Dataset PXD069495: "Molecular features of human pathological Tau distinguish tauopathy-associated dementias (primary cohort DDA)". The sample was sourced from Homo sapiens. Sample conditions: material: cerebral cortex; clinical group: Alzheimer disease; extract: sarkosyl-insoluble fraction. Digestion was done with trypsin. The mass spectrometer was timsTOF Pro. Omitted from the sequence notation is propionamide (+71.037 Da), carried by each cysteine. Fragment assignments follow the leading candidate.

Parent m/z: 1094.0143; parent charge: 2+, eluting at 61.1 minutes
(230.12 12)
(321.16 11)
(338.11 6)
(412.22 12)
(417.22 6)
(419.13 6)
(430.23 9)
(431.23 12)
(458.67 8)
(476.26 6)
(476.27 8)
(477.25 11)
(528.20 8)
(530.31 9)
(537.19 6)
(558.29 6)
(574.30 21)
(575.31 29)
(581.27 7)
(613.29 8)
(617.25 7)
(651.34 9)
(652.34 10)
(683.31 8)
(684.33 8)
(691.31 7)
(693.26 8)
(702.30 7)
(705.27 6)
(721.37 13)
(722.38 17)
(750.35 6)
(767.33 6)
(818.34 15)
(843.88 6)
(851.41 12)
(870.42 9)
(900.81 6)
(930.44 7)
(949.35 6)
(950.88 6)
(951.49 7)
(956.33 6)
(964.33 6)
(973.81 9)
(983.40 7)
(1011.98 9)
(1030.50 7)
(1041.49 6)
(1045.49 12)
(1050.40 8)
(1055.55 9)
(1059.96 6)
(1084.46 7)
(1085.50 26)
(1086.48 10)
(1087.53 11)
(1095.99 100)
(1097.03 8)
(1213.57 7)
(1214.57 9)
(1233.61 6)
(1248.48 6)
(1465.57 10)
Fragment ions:
- 651.34: y5+
- 722.38: y6+
- 851.41: y7+
- 1213.57: y10+
- 430.23: b4+
- 1045.49: b10+
- 412.22: b4-H2O+
- 613.29: b6-H2O+
- 1085.50: precursor-NH3++
- 1214.57: y10+ iso1
Top hit: QTTVSNSQQAYQEAFEIS(+27.99)K
How sure: 0.25